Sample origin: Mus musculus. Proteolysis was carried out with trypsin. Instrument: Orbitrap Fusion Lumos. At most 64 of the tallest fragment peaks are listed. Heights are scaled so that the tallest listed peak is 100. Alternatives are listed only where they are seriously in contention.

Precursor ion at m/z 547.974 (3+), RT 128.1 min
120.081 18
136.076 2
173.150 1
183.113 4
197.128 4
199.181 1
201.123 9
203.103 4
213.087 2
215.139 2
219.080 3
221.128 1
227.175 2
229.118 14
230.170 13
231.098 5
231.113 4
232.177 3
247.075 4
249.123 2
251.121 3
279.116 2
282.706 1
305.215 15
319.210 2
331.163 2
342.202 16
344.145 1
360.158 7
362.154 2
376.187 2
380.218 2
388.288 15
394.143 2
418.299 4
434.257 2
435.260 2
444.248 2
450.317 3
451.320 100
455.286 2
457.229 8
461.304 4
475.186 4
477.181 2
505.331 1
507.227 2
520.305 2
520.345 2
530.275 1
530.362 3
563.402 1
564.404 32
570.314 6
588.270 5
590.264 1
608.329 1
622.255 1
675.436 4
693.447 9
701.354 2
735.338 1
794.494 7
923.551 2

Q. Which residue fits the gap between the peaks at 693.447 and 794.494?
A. Measured gap 101.047 versus residue mass 101.048: a match to threonine (T).

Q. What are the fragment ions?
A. 451.320 -> y1; 564.404 -> y2; 120.081 -> Imm-F; 342.202 -> b3; 305.215 -> tag ion; 229.118 -> b2; 693.447 -> y3; 201.123 -> a2; 457.229 -> DILD internal; 360.158 -> LDM internal; 794.494 -> y4; 570.314 -> b5; 231.098 -> TE internal; 247.075 -> DM internal; 675.436 -> y3-H2O; 203.103 -> TE-CO internal; 231.113 -> FT-H2O internal; 219.080 -> DM-CO internal; 251.121 -> MF-CO internal; 923.551 -> y5-H2O; 701.354 -> b6; 279.116 -> MF internal; 394.143 -> DMF internal; 507.227 -> LDMF internal; 213.087 -> TE-H2O internal; 249.123 -> FT internal; 455.286 -> b4; 227.175 -> IL internal; 199.181 -> IL-CO internal; 282.706 -> y2^2; 221.128 -> FT-CO internal

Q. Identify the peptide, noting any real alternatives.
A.
1) LDILDMFTEIK[TMTpro] (confidence 99%)

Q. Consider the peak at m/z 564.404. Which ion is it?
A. m/z 564.404 is identified as y2, representing the last 2 residues (IK), charge 1+.